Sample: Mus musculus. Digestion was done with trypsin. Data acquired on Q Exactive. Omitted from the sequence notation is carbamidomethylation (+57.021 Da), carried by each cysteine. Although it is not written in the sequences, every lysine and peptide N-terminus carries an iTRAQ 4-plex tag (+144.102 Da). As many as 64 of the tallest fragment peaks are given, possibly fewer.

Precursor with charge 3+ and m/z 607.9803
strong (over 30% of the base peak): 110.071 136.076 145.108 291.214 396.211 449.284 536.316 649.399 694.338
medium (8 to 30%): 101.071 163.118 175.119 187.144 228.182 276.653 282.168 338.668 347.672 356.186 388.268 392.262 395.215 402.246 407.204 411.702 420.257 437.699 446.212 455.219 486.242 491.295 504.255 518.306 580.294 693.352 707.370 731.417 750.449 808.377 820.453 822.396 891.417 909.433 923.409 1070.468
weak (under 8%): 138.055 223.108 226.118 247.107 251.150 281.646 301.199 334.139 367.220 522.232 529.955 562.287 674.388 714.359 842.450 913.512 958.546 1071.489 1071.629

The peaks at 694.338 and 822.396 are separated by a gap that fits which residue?
The two peaks differ by 128.058; this matches glutamine (Q), residue mass 128.059.

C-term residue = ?
Lysine [K].

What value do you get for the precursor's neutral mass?
1820.919 Da, the result of (m/z minus 1.00728) times 3.

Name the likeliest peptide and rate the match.
HNPSNQSYTLSGTK
Posterior probability: 99%

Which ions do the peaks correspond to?
y4 = 536.316, y1 = 291.214, b2 = 396.211, y3 = 449.284, immonium Y = 136.076, tag ion = 145.108, immonium H = 110.071, b5 = 694.338, y5 = 649.399, b7-18^2 = 446.212, y2 = 392.262, y6 = 750.449, b6^2 = 411.702, b7-18 = 891.417, b6 = 822.396, b5^2 = 347.672, y4-18 = 518.306, b7^2 = 455.219, b4 = 580.294, b1 = 282.168, immonium Q = 101.071, b5-18^2 = 338.668, b7 = 909.433, b4-18 = 562.287, y7 = 913.512, b4-18^2 = 281.646

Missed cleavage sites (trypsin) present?
None present.

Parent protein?
Glutaryl-CoA dehydrogenase, mitochondrial (Gcdh, Q60759), residues 197 to 210.

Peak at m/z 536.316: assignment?
m/z 536.316 is identified as y4, representing the last 4 residues (SGTK), charge 1+.

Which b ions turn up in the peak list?
b1, b2, b4, b5, b6 and b7.